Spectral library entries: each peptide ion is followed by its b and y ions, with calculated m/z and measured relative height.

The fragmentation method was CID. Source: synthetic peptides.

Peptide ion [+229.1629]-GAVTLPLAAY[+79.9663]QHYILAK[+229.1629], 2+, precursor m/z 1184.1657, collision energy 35
[
358.229 ... 9% <b2>
376.276 ... 12% <y1>
447.313 ... 10% <y2>
457.297 ... 23% <b3>
558.345 ... 40% <b4>
560.397 ... 17% <y3>
671.429 ... 71% <b5>
672.849 ... 14% <y8^2>
673.481 ... 15% <y4>
708.368 ... 1% <y9^2>
743.886 ... 1% <y10^2>
766.397 ... 7% <b12^2>
768.482 ... 5% <b6>
800.429 ... 1% <y11^2>
836.544 ... 20% <y5>
847.929 ... 8% <b13^2>
848.955 ... 9% <y12^2>
881.566 ... 25% <b7>
904.471 ... 6% <b14^2>
905.497 ... 9% <y13^2>
952.603 ... 21% <b8>
956.021 ... 10% <y14^2>
961.013 ... 8% <b15^2>
973.603 ... 17% <y6>
996.531 ... 50% <b16^2>
1005.555 ... 8% <y15^2>
1023.640 ... 15% <b9>
1041.073 ... 3% <y16^2>
1101.662 ... 9% <y7>
1266.670 ... 8% <b10>
1344.691 ... 13% <y8>
1394.728 ... 9% <b11>
1415.729 ... 21% <y9>
1486.766 ... 22% <y10>
1531.787 ... 7% <b12>
1599.850 ... 19% <y11>
1694.850 ... 8% <b13>
1696.902 ... 100% <y12>
1807.935 ... 13% <b14>
1809.987 ... 12% <y13>
1911.034 ... 15% <y14>
1921.019 ... 10% <b15>
1992.056 ... 12% <b16>
]

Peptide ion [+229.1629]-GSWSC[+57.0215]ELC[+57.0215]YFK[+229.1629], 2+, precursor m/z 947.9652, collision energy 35
[
287.192 ... 8% <b1>
374.224 ... 28% <b2>
376.276 ... 53% <y1>
523.344 ... 69% <y2>
560.303 ... 38% <b3>
647.335 ... 33% <b4>
668.317 ... 2% <y8^2>
686.407 ... 72% <y3>
804.873 ... 2% <y10^2>
807.366 ... 31% <b5>
846.438 ... 100% <y4>
936.408 ... 46% <b6>
959.522 ... 62% <y5>
1049.492 ... 68% <b7>
1088.565 ... 38% <y6>
1209.523 ... 59% <b8>
1248.595 ... 60% <y7>
1335.627 ... 65% <y8>
1372.586 ... 51% <b9>
1519.655 ... 53% <b10>
1521.707 ... 32% <y9>
1608.739 ... 12% <y10>
]

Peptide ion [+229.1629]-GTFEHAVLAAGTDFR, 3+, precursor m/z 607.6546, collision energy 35
[
322.187 ... 32% <y2>
401.208 ... 55% <b5^2>
437.214 ... 96% <y3>
486.261 ... 100% <b7^2>
535.308 ... 2% <b3>
538.262 ... 5% <y4>
542.803 ... 53% <b8^2>
578.322 ... 44% <b9^2>
579.307 ... 37% <y11^2>
595.283 ... 26% <y5>
613.840 ... 20% <b10^2>
642.351 ... 9% <b11^2>
643.828 ... 2% <y12^2>
664.350 ... 13% <b4>
666.321 ... 30% <y6>
692.875 ... 2% <b12^2>
737.358 ... 39% <y7>
750.388 ... 49% <b13^2>
801.409 ... 3% <b5>
850.442 ... 32% <y8>
872.446 ... 2% <b6>
949.510 ... 14% <y9>
971.515 ... 2% <b7>
1020.547 ... 5% <y10>
]

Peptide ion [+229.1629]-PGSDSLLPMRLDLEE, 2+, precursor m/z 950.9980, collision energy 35
[
384.244 ... 2% <b2>
453.223 ... 2% <y7^2>
471.276 ... 4% <b3>
586.303 ... 61% <b4>
614.834 ... 2% <y10^2>
618.298 ... 1% <y5>
642.353 ... 12% <b10^2>
658.350 ... 2% <y11^2>
673.335 ... 9% <b5>
698.895 ... 6% <b11^2>
715.863 ... 1% <y12^2>
756.408 ... 100% <b12^2>
759.379 ... 4% <y13^2>
774.399 ... 4% <y6>
786.419 ... 31% <b6>
787.890 ... 2% <y14^2>
812.950 ... 20% <b13^2>
877.471 ... 54% <b14^2>
899.504 ... 61% <b7>
905.440 ... 5% <y7>
996.556 ... 2% <b8>
1002.492 ... 38% <y8>
1115.577 ... 13% <y9>
1127.597 ... 4% <b9>
1228.661 ... 6% <y10>
1283.698 ... 3% <b10>
1315.693 ... 66% <y11>
1396.782 ... 1% <b11>
1430.720 ... 4% <y12>
1511.809 ... 1% <b12>
1517.752 ... 3% <y13>
1574.773 ... 3% <y14>
]

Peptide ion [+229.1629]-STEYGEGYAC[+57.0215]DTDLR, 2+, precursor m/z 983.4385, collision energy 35
[
288.203 ... 45% <y2>
317.202 ... 5% <b1>
403.230 ... 2% <y3>
418.250 ... 6% <b2>
504.278 ... 30% <y4>
547.292 ... 31% <b3>
619.305 ... 5% <y5>
710.356 ... 20% <b4>
767.377 ... 18% <b5>
774.817 ... 1% <y13^2>
779.335 ... 7% <y6>
825.341 ... 2% <y14^2>
850.372 ... 17% <y7>
896.420 ... 51% <b6>
953.441 ... 30% <b7>
1013.436 ... 6% <y8>
1070.457 ... 48% <y9>
1116.505 ... 27% <b8>
1187.542 ... 21% <b9>
1199.500 ... 8% <y10>
1256.521 ... 24% <y11>
1347.572 ... 9% <b10>
1419.584 ... 25% <y12>
1462.599 ... 60% <b11>
1548.627 ... 5% <y13>
1563.647 ... 3% <b12>
1649.675 ... 7% <y14>
1678.674 ... 100% <b13>
1791.758 ... 11% <b14>
]

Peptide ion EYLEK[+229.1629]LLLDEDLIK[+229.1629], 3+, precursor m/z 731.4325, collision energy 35
[
245.184 ... 1% <y2^2>
301.726 ... 2% <y3^2>
359.239 ... 2% <y4^2>
376.276 ... 72% <y1>
406.197 ... 1% <b3>
446.753 ... 1% <b5^2>
481.274 ... 3% <y6^2>
489.360 ... 72% <y2>
503.295 ... 11% <b6^2>
535.240 ... 2% <b4>
537.816 ... 6% <y7^2>
559.837 ... 19% <b7^2>
594.358 ... 5% <y8^2>
602.444 ... 27% <y3>
616.379 ... 35% <b8^2>
650.900 ... 4% <y9^2>
673.892 ... 14% <b9^2>
717.471 ... 22% <y4>
738.413 ... 7% <b10^2>
795.927 ... 81% <b11^2>
829.529 ... 5% <y10^2>
846.513 ... 7% <y5>
852.469 ... 100% <b12^2>
892.498 ... 5% <b5>
894.050 ... 3% <y11^2>
909.011 ... 63% <b13^2>
950.592 ... 1% <y12^2>
961.540 ... 23% <y6>
1005.582 ... 6% <b6>
1074.624 ... 16% <y7>
1118.666 ... 9% <b7>
1187.708 ... 3% <y8>
1231.750 ... 4% <b8>
1346.777 ... 1% <b9>
]

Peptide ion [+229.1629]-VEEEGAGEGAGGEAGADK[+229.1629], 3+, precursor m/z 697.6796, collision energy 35
[
329.239 ... 2% <b1>
345.703 ... 3% <y5^2>
376.276 ... 29% <y1>
410.224 ... 1% <y6^2>
438.735 ... 4% <y7^2>
458.281 ... 6% <b2>
467.246 ... 8% <y8^2>
491.303 ... 62% <y2>
502.764 ... 3% <y9^2>
531.275 ... 8% <y10^2>
562.340 ... 33% <y3>
587.324 ... 5% <b3>
595.796 ... 3% <y11^2>
619.361 ... 100% <y4>
624.307 ... 8% <y12^2>
659.825 ... 3% <y13^2>
688.336 ... 6% <y14^2>
690.398 ... 22% <y5>
716.366 ... 9% <b4>
752.857 ... 1% <y15^2>
773.388 ... 5% <b5>
817.379 ... 1% <y16^2>
819.441 ... 6% <y6>
844.425 ... 31% <b6>
876.462 ... 8% <y7>
901.446 ... 8% <b7>
933.484 ... 9% <y8>
1004.521 ... 1% <y9>
1030.489 ... 28% <b8>
1061.542 ... 2% <y10>
1087.510 ... 6% <b9>
1158.548 ... 23% <b10>
1215.569 ... 8% <b11>
1272.591 ... 2% <b12>
1401.633 ... 3% <b13>
]

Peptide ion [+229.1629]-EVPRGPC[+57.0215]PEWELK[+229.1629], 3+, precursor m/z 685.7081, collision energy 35
[
356.221 ... 15% <b4^2>
359.213 ... 40% <b1>
376.276 ... 40% <y1>
384.732 ... 5% <b5^2>
402.744 ... 1% <y4^2>
433.258 ... 6% <b6^2>
458.281 ... 44% <b2>
489.360 ... 72% <y2>
513.274 ... 17% <b7^2>
515.792 ... 5% <y6^2>
555.334 ... 5% <b3>
561.800 ... 6% <b8^2>
595.807 ... 3% <y7^2>
618.402 ... 47% <y3>
626.321 ... 97% <b9^2>
644.334 ... 1% <y8^2>
672.845 ... 5% <y9^2>
711.435 ... 9% <b4>
719.361 ... 21% <b10^2>
750.895 ... 3% <y10^2>
768.457 ... 4% <b5>
783.882 ... 100% <b11^2>
799.422 ... 62% <y11^2>
804.482 ... 76% <y4>
840.424 ... 40% <b12^2>
848.956 ... 96% <y12^2>
865.509 ... 2% <b6>
933.524 ... 10% <y5>
1025.540 ... 3% <b7>
1030.577 ... 42% <y6>
1190.608 ... 3% <y7>
1251.635 ... 7% <b9>
1287.661 ... 4% <y8>
1344.682 ... 9% <y9>
1437.715 ... 2% <b10>
1566.757 ... 4% <b11>
1679.841 ... 1% <b12>
]

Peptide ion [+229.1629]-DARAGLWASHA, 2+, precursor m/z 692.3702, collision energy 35
[
227.114 ... 4% <y2>
314.146 ... 3% <y3>
342.677 ... 1% <y6^2>
345.197 ... 31% <b1>
385.183 ... 2% <y4>
416.234 ... 2% <b2>
484.757 ... 2% <y9^2>
500.282 ... 4% <b7^2>
520.275 ... 10% <y10^2>
535.801 ... 2% <b8^2>
571.262 ... 4% <y5>
572.335 ... 3% <b3>
579.317 ... 12% <b9^2>
643.372 ... 4% <b4>
647.846 ... 100% <b10^2>
700.394 ... 1% <b5>
741.368 ... 2% <y7>
812.405 ... 3% <y8>
813.478 ... 8% <b6>
968.506 ... 2% <y9>
999.557 ... 3% <b7>
1039.543 ... 39% <y10>
1070.594 ... 7% <b8>
1157.626 ... 9% <b9>
]

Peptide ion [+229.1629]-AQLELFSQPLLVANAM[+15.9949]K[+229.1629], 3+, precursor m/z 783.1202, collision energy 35
[
301.207 ... 5% <b1>
376.276 ... 87% <y1>
429.266 ... 8% <b2>
439.752 ... 16% <y6^2>
496.294 ... 8% <y7^2>
523.311 ... 55% <y2>
542.350 ... 11% <b3>
594.348 ... 37% <y3>
601.362 ... 42% <y9^2>
665.392 ... 8% <y10^2>
671.393 ... 45% <b4>
708.391 ... 100% <y4>
784.477 ... 5% <b5>
838.984 ... 3% <y13^2>
878.497 ... 53% <y6>
903.505 ... 5% <y14^2>
931.545 ... 50% <b6>
991.581 ... 18% <y7>
1018.577 ... 11% <b7>
1146.636 ... 87% <b8>
1201.718 ... 21% <y9>
1356.772 ... 5% <b10>
1469.857 ... 5% <b11>
1568.925 ... 3% <b12>
]

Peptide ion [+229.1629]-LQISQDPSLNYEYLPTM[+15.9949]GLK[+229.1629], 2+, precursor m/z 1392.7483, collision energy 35
[
471.313 ... 8% <b2>
546.381 ... 5% <y3>
584.397 ... 8% <b3>
671.429 ... 6% <b4>
693.417 ... 1% <y4>
730.389 ... 2% <y10^2>
799.488 ... 8% <b5>
891.517 ... 27% <y6>
914.514 ... 100% <b6>
1004.601 ... 6% <y7>
1098.599 ... 4% <b8>
1167.665 ... 6% <y8>
1211.683 ... 6% <b9>
1296.707 ... 4% <y9>
1325.726 ... 8% <b10>
1459.770 ... 3% <y10>
1488.790 ... 5% <b11>
1573.813 ... 5% <y11>
1617.832 ... 9% <b12>
1686.897 ... 1% <y12>
1780.896 ... 12% <b13>
1870.982 ... 32% <y14>
1893.980 ... 26% <b14>
1986.009 ... 2% <y15>
]

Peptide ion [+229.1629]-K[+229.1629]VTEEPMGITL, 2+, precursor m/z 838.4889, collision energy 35
[
523.318 ... 13% <b5^2>
571.845 ... 7% <b6^2>
587.428 ... 4% <b1>
631.348 ... 9% <y6>
637.365 ... 18% <b7^2>
665.876 ... 94% <b8^2>
686.497 ... 3% <b2>
722.418 ... 100% <b9^2>
760.391 ... 2% <y7>
772.942 ... 58% <b10^2>
787.544 ... 2% <b3>
916.587 ... 6% <b4>
1045.629 ... 24% <b5>
1273.723 ... 2% <b7>
1330.744 ... 3% <b8>
1443.828 ... 3% <b9>
]

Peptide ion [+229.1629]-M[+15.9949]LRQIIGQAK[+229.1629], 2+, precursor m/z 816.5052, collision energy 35
[
373.242 ... 2% <y5^2>
376.276 ... 100% <y1>
377.206 ... 25% <b1>
444.270 ... 5% <b5^2>
447.313 ... 49% <y2>
490.290 ... 6% <b2>
500.812 ... 2% <b6^2>
529.323 ... 2% <b7^2>
571.864 ... 12% <y8^2>
575.371 ... 13% <y3>
593.352 ... 12% <b8^2>
628.871 ... 63% <b9^2>
632.393 ... 95% <y4>
646.391 ... 18% <b3>
745.477 ... 52% <y5>
774.449 ... 21% <b4>
858.561 ... 22% <y6>
887.533 ... 24% <b5>
986.620 ... 37% <y7>
1000.617 ... 47% <b6>
1057.639 ... 13% <b7>
1142.721 ... 14% <y8>
1185.698 ... 23% <b8>
1255.805 ... 36% <y9>
1256.735 ... 43% <b9>
]